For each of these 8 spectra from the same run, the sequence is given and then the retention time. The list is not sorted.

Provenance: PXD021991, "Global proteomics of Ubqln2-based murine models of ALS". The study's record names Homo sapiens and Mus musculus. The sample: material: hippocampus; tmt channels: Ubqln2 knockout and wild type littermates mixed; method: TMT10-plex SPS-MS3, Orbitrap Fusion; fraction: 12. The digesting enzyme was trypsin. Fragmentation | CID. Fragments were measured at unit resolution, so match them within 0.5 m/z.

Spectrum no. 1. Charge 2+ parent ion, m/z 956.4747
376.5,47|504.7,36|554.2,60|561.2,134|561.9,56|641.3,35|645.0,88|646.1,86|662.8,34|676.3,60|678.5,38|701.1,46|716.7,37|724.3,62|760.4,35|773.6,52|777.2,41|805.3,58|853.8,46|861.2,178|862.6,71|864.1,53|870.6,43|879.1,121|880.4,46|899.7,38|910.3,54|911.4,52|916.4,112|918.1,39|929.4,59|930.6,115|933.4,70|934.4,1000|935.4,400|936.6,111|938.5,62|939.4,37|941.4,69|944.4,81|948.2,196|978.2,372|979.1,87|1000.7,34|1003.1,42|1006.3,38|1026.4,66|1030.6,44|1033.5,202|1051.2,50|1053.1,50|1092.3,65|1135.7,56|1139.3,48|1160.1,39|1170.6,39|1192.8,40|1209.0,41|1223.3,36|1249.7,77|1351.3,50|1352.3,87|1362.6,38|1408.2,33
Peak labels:
- 561.2: y3
- 724.3: y4
- 805.3: y12^2
- 861.2: b7-H2O
- 879.1: b7
- 916.4: y6-H2O
- 934.4: y6
- 935.4: y6+i
- 948.2: parent-NH3^2
- 978.2: b8
- 979.1: b8+i
- 1033.5: y7
- 1351.3: b11
Top candidate: (+42.01)-MELSC(+57.02)SEVPLYGQK(+229.16)
Est. probability: 99%
RT: 139.6 min

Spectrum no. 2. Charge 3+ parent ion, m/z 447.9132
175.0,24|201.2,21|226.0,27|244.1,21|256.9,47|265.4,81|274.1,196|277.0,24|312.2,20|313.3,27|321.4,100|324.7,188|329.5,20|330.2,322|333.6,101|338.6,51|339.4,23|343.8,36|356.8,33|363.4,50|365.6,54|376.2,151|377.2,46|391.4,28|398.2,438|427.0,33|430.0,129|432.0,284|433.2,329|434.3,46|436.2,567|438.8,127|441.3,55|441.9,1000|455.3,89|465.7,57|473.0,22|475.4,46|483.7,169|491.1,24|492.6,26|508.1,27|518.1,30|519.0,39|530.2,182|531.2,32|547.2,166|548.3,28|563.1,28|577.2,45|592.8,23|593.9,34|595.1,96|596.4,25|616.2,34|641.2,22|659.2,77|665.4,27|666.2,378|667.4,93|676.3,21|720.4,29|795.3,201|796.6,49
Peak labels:
- 274.1: y3^2
- 324.7: b4-H2O^2
- 333.6: b4^2
- 338.6: y4^2
- 376.2: y1
- 377.2: y1+i
- 398.2: b5^2
- 433.2: y2
- 434.3: y2+i
- 441.9: parent-H2O^3
- 455.3: b6^2
- 483.7: b7^2
- 508.1: b2
- 530.2: y3-NH3
- 531.2: y3-NH3+i
- 547.2: y3
- 548.3: y3+i
- 577.2: b3-H2O
- 595.1: b3
- 666.2: b4
- 667.4: b4+i
- 676.3: y4
- 795.3: b5
Top candidate: (+229.16)-MFSAENGK(+229.16)
Est. probability: 99%
RT: 60.1 min

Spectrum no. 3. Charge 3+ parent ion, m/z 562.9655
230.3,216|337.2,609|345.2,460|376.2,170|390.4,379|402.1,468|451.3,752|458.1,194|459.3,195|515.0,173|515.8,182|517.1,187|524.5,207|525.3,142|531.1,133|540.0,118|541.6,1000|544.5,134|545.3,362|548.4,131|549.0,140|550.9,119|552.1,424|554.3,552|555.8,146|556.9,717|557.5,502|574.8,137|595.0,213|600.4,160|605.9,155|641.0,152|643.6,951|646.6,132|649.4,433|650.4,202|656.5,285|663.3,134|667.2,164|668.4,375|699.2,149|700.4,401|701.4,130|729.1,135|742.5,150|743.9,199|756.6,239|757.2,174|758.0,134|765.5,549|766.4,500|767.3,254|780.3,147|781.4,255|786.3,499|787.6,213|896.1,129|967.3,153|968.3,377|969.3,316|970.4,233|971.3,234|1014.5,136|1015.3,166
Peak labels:
- 337.2: y5^2
- 402.1: y3
- 451.3: y7^2
- 459.3: a2
- 515.8: y8^2
- 517.1: y4
- 544.5: y9^2
- 556.9: parent-H2O^3
- 600.4: b3
- 643.6: b9^2
- 649.4: y11^2
- 700.4: b10^2
- 757.2: b11^2
- 786.3: b5
- 1014.5: b7
Top candidate: (+229.16)-C(+57.02)PLGELDRDNLR
Est. probability: 99%
RT: 77.0 min

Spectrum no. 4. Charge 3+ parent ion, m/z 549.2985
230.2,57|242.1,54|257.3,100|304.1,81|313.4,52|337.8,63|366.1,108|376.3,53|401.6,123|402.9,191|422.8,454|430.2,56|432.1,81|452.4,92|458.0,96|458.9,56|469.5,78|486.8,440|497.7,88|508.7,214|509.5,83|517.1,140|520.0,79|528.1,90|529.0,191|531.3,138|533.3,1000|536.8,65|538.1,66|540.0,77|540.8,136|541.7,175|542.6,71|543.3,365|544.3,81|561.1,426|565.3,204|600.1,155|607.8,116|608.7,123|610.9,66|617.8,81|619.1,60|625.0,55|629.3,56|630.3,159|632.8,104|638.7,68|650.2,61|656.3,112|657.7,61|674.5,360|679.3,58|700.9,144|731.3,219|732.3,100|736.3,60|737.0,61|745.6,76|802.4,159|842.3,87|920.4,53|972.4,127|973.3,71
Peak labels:
- 304.1: y2
- 337.8: y5^2
- 401.6: y6^2
- 422.8: b5^2
- 432.1: y3
- 486.8: b6^2
- 561.1: y4
- 600.1: b3
- 607.8: b8^2
- 674.5: y5
- 731.3: b4
- 732.3: b4+i
- 736.3: b10^2
- 802.4: y6
- 972.4: b6
- 973.3: b6+i
Top candidate: (+229.16)-EQIMLQIEQER
Est. probability: 99%
RT: 105.5 min

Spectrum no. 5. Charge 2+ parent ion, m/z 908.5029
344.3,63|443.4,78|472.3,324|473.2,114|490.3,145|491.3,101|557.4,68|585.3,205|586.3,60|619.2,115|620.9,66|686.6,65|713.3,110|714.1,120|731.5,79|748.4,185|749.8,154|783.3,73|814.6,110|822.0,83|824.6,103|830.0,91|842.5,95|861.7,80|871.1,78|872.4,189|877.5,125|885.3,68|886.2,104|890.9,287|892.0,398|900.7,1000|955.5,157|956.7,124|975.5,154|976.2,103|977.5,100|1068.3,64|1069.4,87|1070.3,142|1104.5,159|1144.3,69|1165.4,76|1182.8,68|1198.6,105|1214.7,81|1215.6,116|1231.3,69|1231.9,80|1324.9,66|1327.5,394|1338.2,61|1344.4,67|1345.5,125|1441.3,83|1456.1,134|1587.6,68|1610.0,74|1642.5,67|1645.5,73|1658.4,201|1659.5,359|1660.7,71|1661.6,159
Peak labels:
- 344.3: b1
- 472.3: b2
- 473.2: b2+i
- 490.3: y2
- 557.4: a3
- 585.3: b3
- 586.3: b3+i
- 713.3: b4
- 731.5: y4-NH3
- 748.4: y4
- 955.5: b6
- 975.5: y6
- 1214.7: y8-NH3
Top candidate: (+229.16)-NQLQQNIEENK(+229.16)
Est. probability: 99%
RT: 58.0 min

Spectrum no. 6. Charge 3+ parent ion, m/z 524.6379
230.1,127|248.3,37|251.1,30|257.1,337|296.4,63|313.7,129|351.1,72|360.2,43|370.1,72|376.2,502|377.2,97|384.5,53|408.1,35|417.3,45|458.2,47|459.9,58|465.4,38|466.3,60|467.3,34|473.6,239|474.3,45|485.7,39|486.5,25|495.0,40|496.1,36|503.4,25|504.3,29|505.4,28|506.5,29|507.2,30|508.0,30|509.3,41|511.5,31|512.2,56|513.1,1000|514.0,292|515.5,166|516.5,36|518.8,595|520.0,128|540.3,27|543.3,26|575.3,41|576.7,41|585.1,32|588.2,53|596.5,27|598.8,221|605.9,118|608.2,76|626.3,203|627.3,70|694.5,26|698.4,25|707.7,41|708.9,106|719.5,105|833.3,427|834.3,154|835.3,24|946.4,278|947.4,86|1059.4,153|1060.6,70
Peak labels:
- 257.1: y2^2
- 313.7: y3^2
- 360.2: b4^2
- 376.2: y1
- 377.2: y1+i
- 473.6: b6^2
- 513.1: y2
- 514.0: y2+i
- 518.8: parent-H2O^3
- 588.2: b3-H2O
- 598.8: b8^2
- 626.3: y3
- 627.3: y3+i
- 719.5: b4
- 833.3: b5
- 834.3: b5+i
- 946.4: b6
- 947.4: b6+i
- 1059.4: b7
- 1060.6: b7+i
Top candidate: (+229.16)-C(+57.02)ESLNILHK(+229.16)
Est. probability: 99%
RT: 91.0 min

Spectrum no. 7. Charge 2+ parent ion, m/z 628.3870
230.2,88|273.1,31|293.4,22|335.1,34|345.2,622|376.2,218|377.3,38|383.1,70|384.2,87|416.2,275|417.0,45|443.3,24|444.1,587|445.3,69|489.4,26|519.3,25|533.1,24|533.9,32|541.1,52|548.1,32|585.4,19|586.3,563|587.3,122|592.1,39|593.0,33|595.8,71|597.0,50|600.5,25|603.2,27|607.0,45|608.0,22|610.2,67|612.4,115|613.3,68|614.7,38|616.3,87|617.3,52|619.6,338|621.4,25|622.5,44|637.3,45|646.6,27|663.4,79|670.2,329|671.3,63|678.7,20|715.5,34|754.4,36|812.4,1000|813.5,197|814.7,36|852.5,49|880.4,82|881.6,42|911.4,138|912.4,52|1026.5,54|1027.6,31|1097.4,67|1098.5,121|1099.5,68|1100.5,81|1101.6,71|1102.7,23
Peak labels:
- 345.2: b1
- 376.2: y1
- 377.3: y1+i
- 416.2: a2
- 444.1: b2
- 445.3: b2+i
- 541.1: b3
- 586.3: y3
- 587.3: y3+i
- 619.6: parent-H2O^2
- 670.2: b4
- 671.3: b4+i
- 812.4: y5
- 813.5: y5+i
- 880.4: b6
- 911.4: y6
- 912.4: y6+i
Top candidate: (+229.16)-DVPEPIK(+229.16)
Est. probability: 99%
RT: 72.0 min

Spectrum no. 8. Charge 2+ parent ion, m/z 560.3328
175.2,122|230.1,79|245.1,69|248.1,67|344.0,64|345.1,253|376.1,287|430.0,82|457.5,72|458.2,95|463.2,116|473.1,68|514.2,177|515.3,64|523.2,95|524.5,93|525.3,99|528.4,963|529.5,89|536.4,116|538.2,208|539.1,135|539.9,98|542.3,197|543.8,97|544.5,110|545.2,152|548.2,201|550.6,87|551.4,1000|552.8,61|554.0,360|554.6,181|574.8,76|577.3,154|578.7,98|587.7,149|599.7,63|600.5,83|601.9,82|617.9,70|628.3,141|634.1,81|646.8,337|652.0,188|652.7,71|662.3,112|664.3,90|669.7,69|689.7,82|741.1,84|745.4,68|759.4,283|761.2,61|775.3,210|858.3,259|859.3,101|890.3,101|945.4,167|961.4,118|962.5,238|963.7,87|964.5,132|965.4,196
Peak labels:
- 175.2: y1
- 245.1: y2-NH3
- 344.0: y3-NH3
- 345.1: b1
- 458.2: b2
- 551.4: parent-H2O^2
- 628.3: b4-H2O
- 662.3: y6
- 759.4: b5
- 775.3: y7
- 858.3: b6
- 859.3: b6+i
- 945.4: b7
Top candidate: (+229.16)-DLTSLVSR
Est. probability: 98%
RT: 83.3 min